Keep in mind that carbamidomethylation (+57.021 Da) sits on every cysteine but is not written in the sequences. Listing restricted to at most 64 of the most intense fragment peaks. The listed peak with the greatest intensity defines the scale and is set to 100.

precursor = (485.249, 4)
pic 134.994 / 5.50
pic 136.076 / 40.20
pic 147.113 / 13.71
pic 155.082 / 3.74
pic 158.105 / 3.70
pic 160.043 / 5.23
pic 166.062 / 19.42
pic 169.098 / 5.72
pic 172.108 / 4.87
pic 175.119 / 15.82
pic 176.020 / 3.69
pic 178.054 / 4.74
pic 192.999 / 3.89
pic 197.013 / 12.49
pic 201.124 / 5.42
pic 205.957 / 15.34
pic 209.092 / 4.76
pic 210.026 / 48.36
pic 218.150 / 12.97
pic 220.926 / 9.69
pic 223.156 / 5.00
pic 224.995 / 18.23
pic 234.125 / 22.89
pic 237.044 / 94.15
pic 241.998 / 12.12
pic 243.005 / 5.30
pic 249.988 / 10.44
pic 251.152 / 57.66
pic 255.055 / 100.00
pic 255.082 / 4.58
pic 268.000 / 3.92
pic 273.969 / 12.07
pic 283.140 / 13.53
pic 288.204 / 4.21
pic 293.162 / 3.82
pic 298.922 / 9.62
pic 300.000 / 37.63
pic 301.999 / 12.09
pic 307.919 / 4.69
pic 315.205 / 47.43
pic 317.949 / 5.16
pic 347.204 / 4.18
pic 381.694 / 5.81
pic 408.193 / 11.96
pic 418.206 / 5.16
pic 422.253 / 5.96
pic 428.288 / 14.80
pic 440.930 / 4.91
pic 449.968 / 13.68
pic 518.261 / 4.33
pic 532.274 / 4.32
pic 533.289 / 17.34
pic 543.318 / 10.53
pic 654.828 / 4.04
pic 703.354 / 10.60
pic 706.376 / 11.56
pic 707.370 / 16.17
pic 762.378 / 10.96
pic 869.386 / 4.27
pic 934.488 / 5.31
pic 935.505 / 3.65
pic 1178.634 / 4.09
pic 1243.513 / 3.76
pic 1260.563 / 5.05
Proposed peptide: IHPGQPMDKDLYDLPAK
Est. probability: 0.99
PTMs: none
Elemental formula: C87H136N22O26S
Calculated monoisotopic mass: 1936.9717 Da
Backbone bonds with an ion: 10 of 16
Order not shown by the fragments: I1-H2, P3-Q5, M7-K9, D10-L11
Assigned peaks: 251.152 -> b2+; 315.205 -> y3+; 136.076 -> immonium Y; 533.289 -> b5+; 428.288 -> y4+; 147.113 -> y1+; 283.140 -> int(PGQ); 218.150 -> y2+; 706.376 -> y6+; 703.354 -> y12++; 543.318 -> y5+; 201.124 -> y2-NH3+; 934.488 -> y8+; 223.156 -> a2+; 654.828 -> y11++; 158.105 -> y3++

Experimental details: Peptides were generated by digestion with trypsin. Source instrument: Q Exactive.